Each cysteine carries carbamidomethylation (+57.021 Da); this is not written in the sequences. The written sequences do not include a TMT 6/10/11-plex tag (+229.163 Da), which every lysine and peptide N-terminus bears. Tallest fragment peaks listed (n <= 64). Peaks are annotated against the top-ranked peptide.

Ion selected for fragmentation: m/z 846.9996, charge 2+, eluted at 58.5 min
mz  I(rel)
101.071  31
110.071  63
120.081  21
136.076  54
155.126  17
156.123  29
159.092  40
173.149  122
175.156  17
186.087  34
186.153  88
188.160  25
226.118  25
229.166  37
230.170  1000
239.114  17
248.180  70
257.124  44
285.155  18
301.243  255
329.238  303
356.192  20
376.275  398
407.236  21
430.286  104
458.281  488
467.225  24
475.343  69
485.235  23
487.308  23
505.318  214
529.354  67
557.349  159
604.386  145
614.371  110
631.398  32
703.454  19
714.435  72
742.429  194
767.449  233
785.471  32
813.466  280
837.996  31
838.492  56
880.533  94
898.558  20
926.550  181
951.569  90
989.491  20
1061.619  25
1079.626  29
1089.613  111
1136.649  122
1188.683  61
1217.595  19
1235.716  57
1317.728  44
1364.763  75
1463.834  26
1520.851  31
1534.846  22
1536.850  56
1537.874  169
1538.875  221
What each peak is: 376.28 y1+ +K, 505.32 y2+ +E, 604.39 y3+ +V, 767.45 y4+ +Y, 880.53 y5+ +I, 951.57 y6+ +A, 1079.63 y7+ +Q, 1136.65 y8+ +G, 1235.72 y9+ +V, 1364.76 y10+ +E, 329.24 b1+ +V, 458.28 b2+ +E, 557.35 b3+ +V, 614.37 b4+ +G, 742.43 b5+ +Q, 813.47 b6+ +A, 926.55 b7+ +I, 1089.61 b8+ +Y, 1188.68 b9+ +V, 1317.73 b10+ +E, 487.31 y2-H2O+, 1061.62 y7-H2O+, 301.24 a1+, 430.29 a2+, 529.35 a3+, 714.44 a5+, 785.47 a6+, 898.56 a7+, 838.00 precursor-H2O++, 838.49 precursor-NH3++, 186.09 int GQ, 257.12 int GQA, 285.16 int VGQ, 356.19 int VGQA, 101.07 immonium Q, 136.08 immonium Y, 230.17 cleaved tag
Sequence: VEVGQAIYVEK
Est. probability: 99%
Calculated mass: 1691.9864 Da
Error: -1.0 ppm
Explained intensity: 80%
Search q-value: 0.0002
Neutral mass: 1691.985 Da

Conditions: Protease: trypsin. For these measurements the instrument was Q Exactive and fragmentation was done by HCD.